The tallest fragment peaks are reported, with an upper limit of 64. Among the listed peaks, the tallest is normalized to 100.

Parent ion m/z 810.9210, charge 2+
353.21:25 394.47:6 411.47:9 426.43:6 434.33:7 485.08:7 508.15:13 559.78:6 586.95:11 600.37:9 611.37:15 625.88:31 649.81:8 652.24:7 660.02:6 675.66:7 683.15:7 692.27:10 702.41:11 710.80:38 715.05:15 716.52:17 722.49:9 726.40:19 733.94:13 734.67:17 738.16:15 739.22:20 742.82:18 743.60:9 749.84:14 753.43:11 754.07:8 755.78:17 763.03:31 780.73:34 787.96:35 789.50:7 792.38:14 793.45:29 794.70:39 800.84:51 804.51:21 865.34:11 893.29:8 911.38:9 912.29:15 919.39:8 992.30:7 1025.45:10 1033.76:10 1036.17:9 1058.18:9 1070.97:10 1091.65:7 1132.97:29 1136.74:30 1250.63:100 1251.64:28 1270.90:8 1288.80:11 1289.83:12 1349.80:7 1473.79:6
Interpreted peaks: 611.37 y5 | 739.22 y6 | 911.38 y8 | 1250.63 y11 | 625.88 y11^2 | 1349.80 y12 | 675.66 y12^2 | 1288.80 b12 | 792.38 y7-H2O | 893.29 y8-H2O | 353.21 b4-H2O | 793.45 b8-H2O or y7-NH3 | 1251.64 y11 isotope
Rank 1: AVTVPELTAQMFDAK [90%]
Modifications: none; Monoisotopic mass: 1619.8229 Da; Mass error: +2.8 ppm; Matched intensity: 29%; Backbone bonds with an ion: 6 of 14; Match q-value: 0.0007; Measured neutral mass: 1619.827 Da

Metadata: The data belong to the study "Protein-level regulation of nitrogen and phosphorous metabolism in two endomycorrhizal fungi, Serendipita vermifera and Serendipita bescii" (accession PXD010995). Organism: Serendipita vermifera MAFF 305830. The protein sample was treated with trypsin for digestion. The fragment scans are low resolution (about ±0.5 m/z).